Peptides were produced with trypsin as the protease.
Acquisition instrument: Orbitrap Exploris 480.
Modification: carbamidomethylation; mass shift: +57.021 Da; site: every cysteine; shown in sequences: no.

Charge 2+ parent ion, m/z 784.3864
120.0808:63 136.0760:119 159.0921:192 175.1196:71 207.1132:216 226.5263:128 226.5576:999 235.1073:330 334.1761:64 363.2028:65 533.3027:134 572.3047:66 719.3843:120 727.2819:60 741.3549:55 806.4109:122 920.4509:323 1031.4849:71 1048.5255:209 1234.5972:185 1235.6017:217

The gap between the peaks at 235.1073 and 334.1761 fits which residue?
gap=99.0688; residue=valine (V); residue mass=99.0684

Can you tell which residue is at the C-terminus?
That is arginine (R).

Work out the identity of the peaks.
immonium Y	136.0760
immonium W	159.0921
y1	175.1196
a2	207.1132
b2	235.1073
b3	334.1761
y3	363.2028
y5	533.3027
y6	719.3843
y7	806.4109
y8	920.4509
y9-NH3	1031.4849
y9	1048.5255
y10	1234.5972
y10 M+1	1235.6017

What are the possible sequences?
{"AYVWQNSWGLSTR": "99%"}

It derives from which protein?
proline--tRNA ligase (FOMPIDRAFT_1128514, S8DXT1, Fomitopsis schrenkii), residues 466 to 478.